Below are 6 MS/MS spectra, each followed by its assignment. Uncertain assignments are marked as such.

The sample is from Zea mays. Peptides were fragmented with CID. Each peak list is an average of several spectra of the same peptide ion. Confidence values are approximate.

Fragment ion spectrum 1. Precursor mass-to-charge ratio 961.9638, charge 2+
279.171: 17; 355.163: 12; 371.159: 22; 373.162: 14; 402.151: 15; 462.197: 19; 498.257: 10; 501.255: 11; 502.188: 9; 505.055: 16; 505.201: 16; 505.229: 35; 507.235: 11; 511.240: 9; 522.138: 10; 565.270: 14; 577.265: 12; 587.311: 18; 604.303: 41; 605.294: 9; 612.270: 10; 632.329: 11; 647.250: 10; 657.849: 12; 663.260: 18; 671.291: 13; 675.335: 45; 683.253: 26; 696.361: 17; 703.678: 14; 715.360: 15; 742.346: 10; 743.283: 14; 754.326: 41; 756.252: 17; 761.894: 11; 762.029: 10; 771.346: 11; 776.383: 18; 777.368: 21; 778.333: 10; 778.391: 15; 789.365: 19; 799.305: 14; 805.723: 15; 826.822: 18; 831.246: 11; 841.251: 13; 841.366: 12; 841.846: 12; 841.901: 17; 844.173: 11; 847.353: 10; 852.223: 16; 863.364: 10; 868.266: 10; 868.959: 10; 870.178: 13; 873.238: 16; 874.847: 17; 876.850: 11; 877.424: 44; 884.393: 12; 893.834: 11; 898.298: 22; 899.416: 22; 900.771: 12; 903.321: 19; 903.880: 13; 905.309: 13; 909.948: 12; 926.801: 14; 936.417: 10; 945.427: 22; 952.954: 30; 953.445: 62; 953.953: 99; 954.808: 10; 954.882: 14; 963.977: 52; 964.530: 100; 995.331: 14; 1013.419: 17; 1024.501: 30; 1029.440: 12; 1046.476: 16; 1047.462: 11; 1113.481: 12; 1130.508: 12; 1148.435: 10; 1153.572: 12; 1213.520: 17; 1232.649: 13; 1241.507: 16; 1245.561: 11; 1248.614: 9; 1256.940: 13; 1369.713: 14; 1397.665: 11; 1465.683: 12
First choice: QLTDANQQFTTAVTDNR
Estimated probability: 99%
Other candidates: nothing close
Peak assignments: 371.159 int. NQQ; 402.151 int. TDAN; 505.229 y4; 511.240 b5-H2O; 604.303 y5; 675.335 y6; 754.326 b7-NH3; 771.346 b7; 776.383 y7; 841.366 y15^2; 877.424 y8; 899.416 b8; 952.954 precursor-H2O^2; 953.445 precursor-NH3^2; 953.953 precursor-NH3^2 M+1; 1024.501 y9; 1029.440 b9-NH3; 1046.476 b9; 1047.462 b9 M+1; 1130.508 b10-NH3; 1465.683 y13

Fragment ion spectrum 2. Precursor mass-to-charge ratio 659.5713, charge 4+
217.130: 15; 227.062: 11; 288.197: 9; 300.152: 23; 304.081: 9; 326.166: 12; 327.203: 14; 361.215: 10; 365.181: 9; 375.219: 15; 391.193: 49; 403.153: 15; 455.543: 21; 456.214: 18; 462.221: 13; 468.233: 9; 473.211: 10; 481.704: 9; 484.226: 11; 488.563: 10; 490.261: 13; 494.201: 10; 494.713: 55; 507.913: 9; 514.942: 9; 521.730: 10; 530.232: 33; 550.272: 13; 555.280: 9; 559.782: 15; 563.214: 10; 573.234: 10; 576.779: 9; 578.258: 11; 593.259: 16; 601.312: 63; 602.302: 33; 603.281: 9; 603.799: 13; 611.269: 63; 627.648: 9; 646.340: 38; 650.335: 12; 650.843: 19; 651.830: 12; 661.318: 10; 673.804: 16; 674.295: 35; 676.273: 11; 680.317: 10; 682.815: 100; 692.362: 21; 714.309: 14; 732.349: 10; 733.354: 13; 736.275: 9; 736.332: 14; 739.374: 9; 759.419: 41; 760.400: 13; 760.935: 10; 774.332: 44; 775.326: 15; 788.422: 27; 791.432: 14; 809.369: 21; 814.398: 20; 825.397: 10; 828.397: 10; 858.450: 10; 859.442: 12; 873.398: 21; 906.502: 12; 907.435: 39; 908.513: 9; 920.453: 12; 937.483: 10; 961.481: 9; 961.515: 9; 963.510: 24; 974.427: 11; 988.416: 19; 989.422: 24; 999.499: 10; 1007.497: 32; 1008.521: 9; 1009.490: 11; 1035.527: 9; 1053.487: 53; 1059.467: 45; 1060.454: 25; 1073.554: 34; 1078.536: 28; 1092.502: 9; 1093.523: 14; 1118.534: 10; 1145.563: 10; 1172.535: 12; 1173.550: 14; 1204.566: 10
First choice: SEHSAVYVDALVPDVGGNSHPELDK
Estimated probability: 99%
Other candidates: nothing close
Peak assignments: 300.152 int. DAL; 375.219 y3; 455.543 y13^3; 488.563 y14^3; 494.201 b5-H2O; 494.713 b9^2; 530.232 b10^2; 576.779 y11^2; 593.259 b6-H2O; 601.312 y5; 611.269 b6; 673.804 y13-H2O^2; 674.295 y13-NH3^2; 682.815 y13^2; 732.349 y14^2; 733.354 b14-H2O^2; 774.332 b7; 775.326 b7 M+1; 825.397 y7; 873.398 b8; 988.416 b9; 1053.487 y10; 1059.467 b10; 1060.454 b10 M+1; 1172.535 b11; 1173.550 b11 M+1

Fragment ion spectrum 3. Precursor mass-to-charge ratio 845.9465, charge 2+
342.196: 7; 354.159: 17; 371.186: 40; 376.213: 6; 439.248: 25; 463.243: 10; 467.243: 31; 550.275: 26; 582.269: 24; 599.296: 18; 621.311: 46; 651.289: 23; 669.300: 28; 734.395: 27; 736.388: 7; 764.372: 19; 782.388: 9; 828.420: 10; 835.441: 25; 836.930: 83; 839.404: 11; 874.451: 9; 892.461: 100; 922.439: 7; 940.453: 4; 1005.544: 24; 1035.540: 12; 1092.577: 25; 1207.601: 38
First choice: QELIDSLGTIASSGTAK
Estimated probability: 99%
Other candidates: nothing close
Peak assignments: 342.196 int. LID; 354.159 b3-NH3; 371.186 b3; 376.213 y4; 463.243 y5; 467.243 b4-NH3; 550.275 y6; 582.269 b5-NH3; 599.296 b5; 621.311 y7; 669.300 b6-NH3; 734.395 y8; 782.388 b7-NH3; 835.441 y9; 836.930 precursor-H2O^2; 839.404 b8-NH3; 874.451 y10-H2O; 892.461 y10; 940.453 b9-NH3; 1005.544 y11; 1092.577 y12; 1207.601 y13

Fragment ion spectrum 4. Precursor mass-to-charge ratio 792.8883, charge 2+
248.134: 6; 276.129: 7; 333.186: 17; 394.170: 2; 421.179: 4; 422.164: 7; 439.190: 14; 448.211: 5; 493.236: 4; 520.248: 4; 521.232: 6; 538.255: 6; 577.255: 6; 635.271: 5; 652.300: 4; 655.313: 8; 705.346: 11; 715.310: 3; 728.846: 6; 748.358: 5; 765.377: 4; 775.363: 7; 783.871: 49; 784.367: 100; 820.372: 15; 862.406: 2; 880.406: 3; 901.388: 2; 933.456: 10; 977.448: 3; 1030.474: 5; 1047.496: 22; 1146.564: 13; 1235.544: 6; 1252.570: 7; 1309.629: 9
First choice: QFYVNIDKEDWK
Estimated probability: 99%
Other candidates: nothing close
Peak assignments: 248.134 a2; 276.129 b2; 333.186 y2; 421.179 b3-H2O; 422.164 b3-NH3; 439.190 b3; 448.211 y3; 520.248 b4-H2O; 521.232 b4-NH3; 538.255 b4; 577.255 y4; 635.271 b5-NH3; 652.300 b5; 655.313 y10^2; 705.346 y5; 728.846 y11^2; 748.358 b6-NH3; 765.377 b6; 783.871 precursor-H2O^2; 784.367 precursor-NH3^2; 820.372 y6; 862.406 b7-H2O; 880.406 b7; 933.456 y7; 1030.474 y8-NH3; 1047.496 y8; 1146.564 y9; 1235.544 b10-NH3; 1252.570 b10; 1309.629 y10

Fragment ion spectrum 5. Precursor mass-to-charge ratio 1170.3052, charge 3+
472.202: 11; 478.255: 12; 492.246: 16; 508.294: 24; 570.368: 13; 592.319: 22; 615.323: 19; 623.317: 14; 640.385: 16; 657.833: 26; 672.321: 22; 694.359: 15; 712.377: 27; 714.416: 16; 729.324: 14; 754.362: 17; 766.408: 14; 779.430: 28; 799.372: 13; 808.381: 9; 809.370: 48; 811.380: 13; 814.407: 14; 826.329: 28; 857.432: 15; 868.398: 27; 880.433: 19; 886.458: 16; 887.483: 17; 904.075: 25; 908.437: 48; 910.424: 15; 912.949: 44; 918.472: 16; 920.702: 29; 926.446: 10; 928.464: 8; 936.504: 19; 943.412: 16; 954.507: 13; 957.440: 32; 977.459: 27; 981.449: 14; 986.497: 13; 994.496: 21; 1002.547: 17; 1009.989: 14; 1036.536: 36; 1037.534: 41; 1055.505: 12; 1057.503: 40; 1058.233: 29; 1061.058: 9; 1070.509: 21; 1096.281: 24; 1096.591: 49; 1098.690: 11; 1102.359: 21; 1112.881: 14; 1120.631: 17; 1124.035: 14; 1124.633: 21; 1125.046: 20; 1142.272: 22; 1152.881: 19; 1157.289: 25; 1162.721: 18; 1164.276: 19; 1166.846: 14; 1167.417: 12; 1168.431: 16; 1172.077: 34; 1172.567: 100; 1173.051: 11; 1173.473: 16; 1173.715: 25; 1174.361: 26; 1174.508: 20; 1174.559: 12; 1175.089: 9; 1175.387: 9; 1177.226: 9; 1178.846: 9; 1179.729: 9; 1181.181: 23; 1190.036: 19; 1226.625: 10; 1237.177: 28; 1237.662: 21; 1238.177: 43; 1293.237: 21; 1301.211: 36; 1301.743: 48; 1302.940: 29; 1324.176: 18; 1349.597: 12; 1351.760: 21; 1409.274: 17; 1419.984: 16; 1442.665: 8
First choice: SHLGLDADVKPETVPEETVLAVAEVLRPSPALR
Estimated probability: 60%
Other candidates: nothing close
Peak assignments: 508.294 b5; 623.317 b6; 640.385 y6; 694.359 b7; 779.430 y7-NH3; 809.370 b8; 908.437 b9; 1036.536 b10; 1037.534 b10 M+1; 1057.503 b20-NH3^2; 1120.631 y10-NH3; 1164.276 precursor-H2O^3; 1237.177 y23^2; 1237.662 y23^2 M+1; 1238.177 y23^2 M+2; 1301.211 y24^2

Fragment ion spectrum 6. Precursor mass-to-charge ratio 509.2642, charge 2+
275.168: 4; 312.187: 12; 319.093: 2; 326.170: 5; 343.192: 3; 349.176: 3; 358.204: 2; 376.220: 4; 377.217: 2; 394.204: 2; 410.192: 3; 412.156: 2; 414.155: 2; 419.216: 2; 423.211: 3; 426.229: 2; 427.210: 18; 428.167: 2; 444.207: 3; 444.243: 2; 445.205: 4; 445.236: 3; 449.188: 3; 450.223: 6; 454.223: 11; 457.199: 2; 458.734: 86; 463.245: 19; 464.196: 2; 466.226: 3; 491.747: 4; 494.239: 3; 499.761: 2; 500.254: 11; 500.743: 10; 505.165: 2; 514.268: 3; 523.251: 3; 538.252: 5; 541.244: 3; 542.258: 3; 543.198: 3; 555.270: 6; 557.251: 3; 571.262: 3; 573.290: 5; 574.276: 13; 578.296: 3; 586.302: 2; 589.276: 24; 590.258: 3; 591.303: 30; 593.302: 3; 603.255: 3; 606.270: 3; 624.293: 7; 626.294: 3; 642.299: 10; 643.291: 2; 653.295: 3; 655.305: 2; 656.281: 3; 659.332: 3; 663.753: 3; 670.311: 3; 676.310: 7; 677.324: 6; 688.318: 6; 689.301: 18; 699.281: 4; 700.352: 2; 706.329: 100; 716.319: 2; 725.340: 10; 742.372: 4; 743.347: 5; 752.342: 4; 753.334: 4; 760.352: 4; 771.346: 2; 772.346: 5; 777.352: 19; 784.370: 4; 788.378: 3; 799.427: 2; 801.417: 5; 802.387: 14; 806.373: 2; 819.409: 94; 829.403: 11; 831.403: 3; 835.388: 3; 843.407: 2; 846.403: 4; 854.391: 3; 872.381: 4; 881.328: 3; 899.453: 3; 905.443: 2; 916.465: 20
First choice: TPLDQSTQK
Estimated probability: 99%
Other candidates: nothing close
Peak assignments: 275.168 y2; 312.187 b3; 326.170 int. PLD; 358.204 y3-H2O; 427.210 b4; 444.207 int. LDQS; 445.205 int. QSTQ; 445.236 y4-H2O; 450.223 y8-NH3^2; 454.223 int. PLDQ; 458.734 y8^2; 463.245 y4; 500.254 precursor-H2O^2; 500.743 precursor-NH3^2; 555.270 b5; 573.290 y5-H2O; 574.276 y5-NH3; 591.303 y5; 624.293 b6-H2O; 642.299 b6; 643.291 b6 M+1; 688.318 y6-H2O; 689.301 y6-NH3; 706.329 y6; 725.340 b7-H2O; 743.347 b7; 802.387 y7-NH3; 819.409 y7; 916.465 y8